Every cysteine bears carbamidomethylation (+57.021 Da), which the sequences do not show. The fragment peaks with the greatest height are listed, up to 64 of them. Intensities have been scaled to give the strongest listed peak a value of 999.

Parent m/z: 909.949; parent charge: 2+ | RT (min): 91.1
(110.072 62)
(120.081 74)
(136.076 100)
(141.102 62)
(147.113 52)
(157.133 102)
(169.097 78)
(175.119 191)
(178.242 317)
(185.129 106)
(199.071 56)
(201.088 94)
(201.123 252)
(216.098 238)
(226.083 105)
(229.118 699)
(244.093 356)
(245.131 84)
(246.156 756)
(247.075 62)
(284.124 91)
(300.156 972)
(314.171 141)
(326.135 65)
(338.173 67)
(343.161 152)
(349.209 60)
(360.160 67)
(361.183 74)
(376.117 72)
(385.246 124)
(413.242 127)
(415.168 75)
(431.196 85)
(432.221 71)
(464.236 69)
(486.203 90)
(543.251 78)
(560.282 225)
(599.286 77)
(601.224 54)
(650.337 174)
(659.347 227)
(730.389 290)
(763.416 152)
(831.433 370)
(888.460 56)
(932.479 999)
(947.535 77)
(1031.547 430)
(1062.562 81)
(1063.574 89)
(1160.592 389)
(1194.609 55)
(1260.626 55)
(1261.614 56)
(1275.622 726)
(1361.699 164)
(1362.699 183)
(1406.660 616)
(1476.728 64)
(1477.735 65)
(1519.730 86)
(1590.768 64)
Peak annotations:
y(1): 175.119
y(2): 246.156
y(3): 361.183
y(4): 432.221
y(5): 560.282
y(6): 659.347
y(7): 730.389
y(8): 831.433
y(9): 932.479
y(10): 1031.547
y(11): 1160.592
y(12): 1275.622
y(13): 1406.660
y(14): 1519.730
y(15): 1590.768
b(2): 229.118
b(3): 300.156
b(4): 413.242
y(5)-NH3: 543.251
a(2): 201.123
a(4): 385.246
int(AL-CO): 157.133
int(AL): 185.129
int(EA): 201.088
int(LM): 245.131
int(MD): 247.075
int(EAL): 314.171
int(LMD): 360.160
int(MDE): 376.117
int(ALMD): 431.196
Proposed peptide: VEALMDEVTTAVQADAR
Posterior probability: 0.99
Share of listed intensity explained: 71%
Backbone bonds with an ion: 15 of 16
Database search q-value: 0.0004
Neutral mass: 1817.883 Da
Residues whose order the peaks leave open: V1-E2

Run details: The sample analysed here came from Moorella thermoacetica ATCC 39073. Recorded for this sample: strain: ATCC 39073. Protein cleavage by trypsin. Spectra were recorded on Orbitrap Fusion Lumos using HCD fragmentation.